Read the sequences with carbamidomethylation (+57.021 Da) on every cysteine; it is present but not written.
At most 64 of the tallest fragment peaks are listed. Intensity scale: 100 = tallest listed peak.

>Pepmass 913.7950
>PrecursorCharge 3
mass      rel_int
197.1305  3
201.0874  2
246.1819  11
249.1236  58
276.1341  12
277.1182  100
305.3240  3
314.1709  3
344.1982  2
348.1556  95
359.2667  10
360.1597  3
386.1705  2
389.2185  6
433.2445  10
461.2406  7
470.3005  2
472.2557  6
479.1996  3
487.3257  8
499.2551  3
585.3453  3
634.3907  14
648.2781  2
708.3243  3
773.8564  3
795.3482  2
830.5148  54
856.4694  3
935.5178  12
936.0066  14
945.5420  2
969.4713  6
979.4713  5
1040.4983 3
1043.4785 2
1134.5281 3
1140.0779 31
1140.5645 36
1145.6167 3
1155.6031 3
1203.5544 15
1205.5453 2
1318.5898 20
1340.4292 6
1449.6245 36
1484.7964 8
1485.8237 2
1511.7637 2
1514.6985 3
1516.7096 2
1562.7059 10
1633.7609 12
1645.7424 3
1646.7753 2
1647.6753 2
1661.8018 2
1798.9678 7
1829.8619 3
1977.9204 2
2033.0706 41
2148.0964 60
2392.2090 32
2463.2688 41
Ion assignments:
y2+ +VK: 246.18
y3+ +L: 359.27
y4+ +Q: 487.33
y5+ +F: 634.39
y7+ +PV: 830.51
y8+ +D: 945.54
y10+ +AE: 1145.62
y13+ +PEI: 1484.80
y15++ +AR: 856.47
y16+ +S: 1798.97
y17++ +A: 935.52
y18+ +Y: 2033.07
y19+ +D: 2148.10
y20++ +M: 1140.08
y21+ +L: 2392.21
y22+ +A: 2463.27
b2+ +FE: 277.12
b3+ +A: 348.16
b4+ +L: 461.24
y4-NH3+: 470.30
a2+: 249.12
a4+: 433.24
int PV: 197.13
int EA: 201.09
int FQ: 276.13
int EAL: 314.17
int PVF: 344.20
int LMD: 360.16
int FQL: 389.22
int PVFQ: 472.26
ID: FEALMDYASARPEIAEDPVFQLVK
Chance of being right: 99%
Theoretical neutral mass: 2738.3626 Da
Precursor error: +0.2 ppm
Source protein: Citrate synthase (BJF96_g6289, A0A2J8DUW6)
Residues: 363-386
Observed mass: 2738.363 Da
Stretches of unproven order: F1-E2, A10-R11, P12-I14, A15-E16, P18-V19, V23-K24

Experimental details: The sample was obtained from Verticillium dahliae JR2. The sample: strain: JR2; material: mycelium; medium: potato dextrose medium; time: 72 h growth; extract: GFP-Trap affinity pull-down. Proteins were digested with trypsin. Tandem mass spectra were obtained on Q Exactive HF. Fragment m/z values are singly charged equivalents where a charge could be assigned, and as recorded otherwise.